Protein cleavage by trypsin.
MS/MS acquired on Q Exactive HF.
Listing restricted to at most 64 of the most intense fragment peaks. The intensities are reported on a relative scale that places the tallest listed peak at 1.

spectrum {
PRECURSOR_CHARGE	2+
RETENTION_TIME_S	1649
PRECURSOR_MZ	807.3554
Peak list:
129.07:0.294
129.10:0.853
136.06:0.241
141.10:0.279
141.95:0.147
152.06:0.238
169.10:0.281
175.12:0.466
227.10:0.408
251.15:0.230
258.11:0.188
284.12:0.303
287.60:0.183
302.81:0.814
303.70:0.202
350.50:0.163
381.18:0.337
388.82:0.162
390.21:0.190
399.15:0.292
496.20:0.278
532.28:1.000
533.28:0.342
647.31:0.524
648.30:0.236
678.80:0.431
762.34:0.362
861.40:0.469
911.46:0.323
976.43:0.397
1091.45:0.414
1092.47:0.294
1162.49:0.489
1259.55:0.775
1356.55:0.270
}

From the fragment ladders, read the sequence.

The precursor at m/z 807.3554, charge 2+, has a neutral mass of 1612.696 Da.

From the C-terminus, the y series, with water plus one proton (19.018) as its origin:
y1 175.12: +156.10 = R
y(n) 390.21: +215.09 = possibly N + T, or Q + S (order not shown)
y(n) 532.28: +142.07 = tentatively A + A
y(n) 647.31: +115.03 = D
y(n) 762.34: +115.03 = D
y(n) 861.40: +99.06 = V
y(n) 976.43: +115.03 = D
y(n) 1091.45: +115.02 = D
y(n) 1162.49: +71.04 = A
y(n) 1259.55: +97.06 = P
The last y ion falls 354.15 short of MH+, which corresponds to a gap, left open

With a proton (1.007) as the starting point, the b ladder from the N-terminus reads:
b(n) 129.07: +128.06 = possibly Q, or A + G (order not shown)
b(n) 258.11: +129.04 = E

Joining the ladders at b 258.11 and y 1259.55: 97.05 = P

What the steps support is {128.06}EPPADDVDD{142.07}{215.09}R; they leave the rest open.

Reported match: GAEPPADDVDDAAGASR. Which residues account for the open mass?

128.06 = GA (calculated 128.059)
142.07 = AA (calculated 142.074)
215.09 = GAS (calculated 215.091)
The whole peptide comes to 1612.697 Da, against 1612.696 measured.

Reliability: confident, 99%
Peak annotations:
| m/z | ion |
|---|---|
| 129.07 | b2 |
| 141.10 | internal-PA-CO |
| 169.10 | internal-PA |
| 175.12 | y1 |
| 227.10 | internal-EP |
| 258.11 | b3 |
| 284.12 | internal-PAD |
| 381.18 | internal-PPAD |
| 390.21 | y4 |
| 399.15 | internal-PADD |
| 532.28 | y6 |
| 647.31 | y7 |
| 678.80 | y14(2+) |
| 762.34 | y8 |
| 861.40 | y9 |
| 976.43 | y10 |
| 1091.45 | y11 |
| 1162.49 | y12 |
| 1259.55 | y13 |